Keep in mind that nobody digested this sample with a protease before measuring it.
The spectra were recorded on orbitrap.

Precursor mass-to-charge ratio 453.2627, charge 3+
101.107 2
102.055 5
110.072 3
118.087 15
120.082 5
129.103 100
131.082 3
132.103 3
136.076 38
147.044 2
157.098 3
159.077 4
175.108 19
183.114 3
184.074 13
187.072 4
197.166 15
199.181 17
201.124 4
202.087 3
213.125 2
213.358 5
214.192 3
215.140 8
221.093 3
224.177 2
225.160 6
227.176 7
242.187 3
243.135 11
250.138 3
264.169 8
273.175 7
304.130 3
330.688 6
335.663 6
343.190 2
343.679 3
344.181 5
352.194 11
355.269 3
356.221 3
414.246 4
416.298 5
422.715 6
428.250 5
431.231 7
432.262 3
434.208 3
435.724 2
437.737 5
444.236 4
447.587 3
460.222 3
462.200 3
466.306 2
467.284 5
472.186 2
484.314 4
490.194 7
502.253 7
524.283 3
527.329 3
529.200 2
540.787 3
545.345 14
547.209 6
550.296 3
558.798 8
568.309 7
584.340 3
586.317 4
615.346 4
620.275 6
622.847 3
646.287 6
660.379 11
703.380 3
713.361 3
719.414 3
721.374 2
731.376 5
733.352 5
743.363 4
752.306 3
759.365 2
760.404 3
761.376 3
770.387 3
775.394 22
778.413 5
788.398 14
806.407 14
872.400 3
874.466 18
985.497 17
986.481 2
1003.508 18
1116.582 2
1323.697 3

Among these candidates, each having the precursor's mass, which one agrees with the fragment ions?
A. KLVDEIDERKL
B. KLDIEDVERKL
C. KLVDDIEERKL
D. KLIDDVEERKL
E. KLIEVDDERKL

E, KLIEVDDERKL.

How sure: secure, 99%
Assignments: {"132.103": "y1", "416.298": "y3", "545.345": "y4", "273.175": "y4^2", "660.379": "y5", "330.688": "y5^2", "775.394": "y6", "874.466": "y7", "437.737": "y7^2", "1003.508": "y8", "502.253": "y8^2", "1116.582": "y9", "558.798": "y9^2", "615.346": "y10^2", "242.187": "b2", "355.269": "b3", "484.314": "b4", "527.329": "y4-H2O", "264.169": "y4-H2O^2", "985.497": "y8-H2O", "986.481": "y8-NH3", "224.177": "b2-H2O", "225.160": "b2-NH3", "466.306": "b4-H2O", "467.284": "b4-NH3", "540.787": "b9-H2O^2", "101.107": "a1", "214.192": "a2", "447.587": "parent-NH3^3", "356.221": "internal LIE", "414.246": "internal ERK", "102.055": "imm E"}